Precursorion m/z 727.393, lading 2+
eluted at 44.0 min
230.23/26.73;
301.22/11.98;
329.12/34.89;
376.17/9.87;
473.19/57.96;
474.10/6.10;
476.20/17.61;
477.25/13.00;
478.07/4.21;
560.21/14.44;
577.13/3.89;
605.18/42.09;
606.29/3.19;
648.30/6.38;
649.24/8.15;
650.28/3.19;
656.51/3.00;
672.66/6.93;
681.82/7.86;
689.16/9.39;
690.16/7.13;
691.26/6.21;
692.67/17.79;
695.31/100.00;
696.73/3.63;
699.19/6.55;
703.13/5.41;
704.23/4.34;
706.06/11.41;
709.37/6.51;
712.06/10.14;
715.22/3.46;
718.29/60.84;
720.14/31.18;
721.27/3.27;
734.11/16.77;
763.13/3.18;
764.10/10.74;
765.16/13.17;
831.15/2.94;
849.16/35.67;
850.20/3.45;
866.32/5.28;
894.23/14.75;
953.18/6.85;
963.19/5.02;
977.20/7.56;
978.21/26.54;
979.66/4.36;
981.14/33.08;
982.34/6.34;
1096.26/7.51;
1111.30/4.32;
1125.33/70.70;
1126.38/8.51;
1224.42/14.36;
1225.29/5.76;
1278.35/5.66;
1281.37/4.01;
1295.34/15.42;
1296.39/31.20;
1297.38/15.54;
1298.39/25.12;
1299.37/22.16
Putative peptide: (tmt)-VFEEC(cam)SPK(tmt)
Confidence: very strong
Elemental formula: C59[13C]8H106N12[15N]2O19S
Matched intensity: 54%
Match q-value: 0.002
Protein: Protein FAM117B (Fam117b, Q3U3E2)
Protein's organism: Mus musculus
Labelled peaks:
m/z 376.17: y1
m/z 473.19: y2
m/z 560.21: y3
m/z 720.14: y4
m/z 849.16: y5
m/z 978.21: y6
m/z 1125.33: y7
m/z 329.12: b1
m/z 476.20: b2
m/z 605.18: b3
m/z 734.11: b4
m/z 894.23: b5
m/z 981.14: b6
m/z 703.13: y4-NH3
m/z 831.15: y5-H2O
m/z 963.19: b6-H2O
m/z 301.22: a1
m/z 577.13: a3
m/z 866.32: a5
m/z 953.18: a6
m/z 718.29: parent-H2O^2
m/z 474.10: y2 M+1
m/z 606.29: b3 M+1
m/z 721.27: y4 M+1
m/z 850.20: y5 M+1
m/z 982.34: b6 M+1
m/z 1126.38: y7 M+1

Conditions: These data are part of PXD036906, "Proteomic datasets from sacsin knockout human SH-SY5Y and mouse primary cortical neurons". This one is from Mus musculus. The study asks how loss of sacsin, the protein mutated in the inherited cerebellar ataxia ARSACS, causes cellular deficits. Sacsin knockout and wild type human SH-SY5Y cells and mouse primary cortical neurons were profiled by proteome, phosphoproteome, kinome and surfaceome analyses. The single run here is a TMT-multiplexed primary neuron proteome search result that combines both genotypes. The digest was prepared with trypsin. Fragmentation was carried out by CID. Fragment masses are of low resolution, good to about 0.5 m/z.